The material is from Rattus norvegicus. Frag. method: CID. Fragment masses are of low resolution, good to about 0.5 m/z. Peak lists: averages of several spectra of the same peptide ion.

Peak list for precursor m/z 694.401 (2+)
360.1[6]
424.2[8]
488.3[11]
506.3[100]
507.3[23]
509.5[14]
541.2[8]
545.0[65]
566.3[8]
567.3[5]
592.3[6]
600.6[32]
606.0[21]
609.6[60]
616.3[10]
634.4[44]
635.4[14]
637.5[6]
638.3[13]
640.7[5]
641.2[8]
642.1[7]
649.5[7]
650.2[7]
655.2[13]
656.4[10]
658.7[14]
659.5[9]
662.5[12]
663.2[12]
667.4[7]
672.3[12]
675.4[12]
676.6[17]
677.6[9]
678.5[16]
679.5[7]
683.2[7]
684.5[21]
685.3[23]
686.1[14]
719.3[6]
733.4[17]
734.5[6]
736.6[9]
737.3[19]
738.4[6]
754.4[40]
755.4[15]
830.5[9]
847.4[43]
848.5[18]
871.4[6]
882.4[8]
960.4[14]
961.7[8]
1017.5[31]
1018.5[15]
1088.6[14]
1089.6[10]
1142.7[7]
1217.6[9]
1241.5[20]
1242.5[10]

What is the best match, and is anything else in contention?
AVEAGLNVKPYVK
Certainty: firm

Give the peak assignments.
m/z 424.2: y7^2+
m/z 488.3: y4-H2O
m/z 506.3: y4
m/z 507.3: y4 isotope
m/z 509.5: y9^2+
m/z 541.2: b6
m/z 545.0: y10^2+
m/z 609.6: y11^2+
m/z 616.3: y5-H2O
m/z 634.4: y5
m/z 635.4: y5 isotope
m/z 638.3: b7-NH3
m/z 655.2: b7
m/z 685.3: precursor-H2O^2+
m/z 733.4: y6
m/z 734.5: y6 isotope
m/z 737.3: b8-NH3
m/z 738.4: b8-NH3 isotope
m/z 754.4: b8
m/z 755.4: b8 isotope
m/z 830.5: y7-NH3
m/z 847.4: y7
m/z 848.5: y7 isotope
m/z 882.4: b9
m/z 960.4: y8
m/z 1017.5: y9
m/z 1018.5: y9 isotope
m/z 1088.6: y10
m/z 1089.6: y10 isotope
m/z 1142.7: b11
m/z 1217.6: y11
m/z 1241.5: b12
m/z 1242.5: b12 isotope